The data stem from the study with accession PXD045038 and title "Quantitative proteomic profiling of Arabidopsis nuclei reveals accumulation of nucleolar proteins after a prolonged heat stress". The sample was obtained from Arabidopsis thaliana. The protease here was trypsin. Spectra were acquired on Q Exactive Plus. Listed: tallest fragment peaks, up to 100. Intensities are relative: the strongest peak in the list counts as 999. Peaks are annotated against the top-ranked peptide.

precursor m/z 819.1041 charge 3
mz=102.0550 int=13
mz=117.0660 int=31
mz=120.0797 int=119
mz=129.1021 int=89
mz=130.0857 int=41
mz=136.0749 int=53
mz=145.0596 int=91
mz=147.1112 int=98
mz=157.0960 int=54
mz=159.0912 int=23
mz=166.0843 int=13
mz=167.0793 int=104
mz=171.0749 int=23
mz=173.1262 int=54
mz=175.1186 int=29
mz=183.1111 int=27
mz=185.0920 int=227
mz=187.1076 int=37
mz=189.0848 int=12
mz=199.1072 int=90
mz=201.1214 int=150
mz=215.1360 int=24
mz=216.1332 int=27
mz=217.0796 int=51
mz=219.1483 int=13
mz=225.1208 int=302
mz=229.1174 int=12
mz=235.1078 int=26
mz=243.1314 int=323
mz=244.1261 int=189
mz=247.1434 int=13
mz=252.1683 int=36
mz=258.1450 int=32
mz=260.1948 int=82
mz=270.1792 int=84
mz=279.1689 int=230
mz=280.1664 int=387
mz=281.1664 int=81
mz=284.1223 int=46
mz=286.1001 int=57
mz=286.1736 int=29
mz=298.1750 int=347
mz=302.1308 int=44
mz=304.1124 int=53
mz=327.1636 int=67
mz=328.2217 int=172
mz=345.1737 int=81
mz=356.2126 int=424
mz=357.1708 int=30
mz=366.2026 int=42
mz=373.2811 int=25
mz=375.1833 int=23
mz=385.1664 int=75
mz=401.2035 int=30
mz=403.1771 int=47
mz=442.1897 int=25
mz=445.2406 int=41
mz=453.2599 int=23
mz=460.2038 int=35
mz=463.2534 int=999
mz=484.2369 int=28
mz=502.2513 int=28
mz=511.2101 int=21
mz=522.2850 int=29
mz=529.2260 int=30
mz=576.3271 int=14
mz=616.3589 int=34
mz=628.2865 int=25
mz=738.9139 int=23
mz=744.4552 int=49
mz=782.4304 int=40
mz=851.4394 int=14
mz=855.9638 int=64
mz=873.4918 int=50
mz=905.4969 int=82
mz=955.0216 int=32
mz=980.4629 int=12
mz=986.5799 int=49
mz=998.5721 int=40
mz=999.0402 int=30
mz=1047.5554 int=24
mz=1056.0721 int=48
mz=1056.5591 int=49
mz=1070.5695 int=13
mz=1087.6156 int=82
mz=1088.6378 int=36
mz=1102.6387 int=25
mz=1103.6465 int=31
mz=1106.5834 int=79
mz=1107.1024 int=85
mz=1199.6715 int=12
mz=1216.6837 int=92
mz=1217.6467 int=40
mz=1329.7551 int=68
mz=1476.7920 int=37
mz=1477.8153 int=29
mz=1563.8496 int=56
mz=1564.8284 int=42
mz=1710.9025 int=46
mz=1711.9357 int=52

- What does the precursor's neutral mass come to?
  By the relation M = (m/z − 1.00728) × 3, M is 2454.290 Da.

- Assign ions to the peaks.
  y1 147.1112; y2 260.1948; y3 373.2811; y5 616.3589; y6 744.4552; y7 873.4918; y8 986.5799; y9 1087.6156; y10 1216.6837; y11 1329.7551; y12^2 738.9139; y13 1563.8496; y13^2 782.4304; y14 1710.9025; y14^2 855.9638; y15^2 905.4969; y16^2 955.0216; y18^2 1056.0721; y19^2 1106.5834; b2 145.0596; b3 244.1261; b4 345.1737; b5 460.2038; y1-H2O 129.1021; y1-NH3 130.0857; y18-NH3^2 1047.5554; b4-H2O 327.1636; b5-H2O 442.1897; b6-H2O 529.2260; b7-H2O 628.2865; a2 117.0660; a3 216.1332; internal-GVT 258.1450; internal-DSV-H2O 284.1223; internal-TDS-H2O 286.1001; internal-SVV 286.1736; internal-DSV 302.1308; internal-TDS 304.1124; internal-ELL 356.2126; internal-NEL 357.1708; internal-VTDS 403.1771; immonium E 102.0550; immonium F 120.0797

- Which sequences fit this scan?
  SGVTDSVVFSFLETLEKNELLK (firm, 99%)

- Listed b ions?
  b2, b3, b4 and b5.

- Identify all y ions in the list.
  y1, y2, y3, y5, y6, y7, y8, y9, y10, y11, y12, y13, y14, y15, y16, y18 and y19.

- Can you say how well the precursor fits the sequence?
  +0.4 ppm, based on a calculated m/z of 819.1037.